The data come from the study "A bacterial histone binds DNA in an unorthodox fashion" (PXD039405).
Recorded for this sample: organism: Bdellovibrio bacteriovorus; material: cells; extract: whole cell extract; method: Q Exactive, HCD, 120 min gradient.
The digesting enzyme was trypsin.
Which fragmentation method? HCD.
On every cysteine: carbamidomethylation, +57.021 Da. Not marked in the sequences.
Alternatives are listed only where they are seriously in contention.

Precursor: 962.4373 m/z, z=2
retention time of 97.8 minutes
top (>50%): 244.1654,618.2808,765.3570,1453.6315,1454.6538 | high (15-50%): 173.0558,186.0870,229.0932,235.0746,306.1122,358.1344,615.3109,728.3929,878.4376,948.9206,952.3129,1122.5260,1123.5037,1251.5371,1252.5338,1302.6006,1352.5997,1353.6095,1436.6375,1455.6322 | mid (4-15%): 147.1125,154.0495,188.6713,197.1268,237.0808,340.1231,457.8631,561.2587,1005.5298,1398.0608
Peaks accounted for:
- y1 +K, 147.11
- y5, 561.26
- y6 +G, 618.28
- y7 +F, 765.36
- y8 +L, 878.44
- y10 +DE, 1122.53
- y11 +E, 1251.54
- y12 +T, 1352.60
- y13 +T, 1453.63
- b2 +GD, 173.06
- b4 +GQ, 358.13
- y13-NH3, 1436.64
- b4-H2O, 340.12
- internal GQ, 186.09
- y11 M+1, 1252.53
- y12 M+1, 1353.61
Proposed peptide: GDGQITTEDELFGNQGDK - 0.90
Share of listed intensity explained: 53%
Bond coverage: 11 of 17
Precursor neutral mass: 1922.860 Da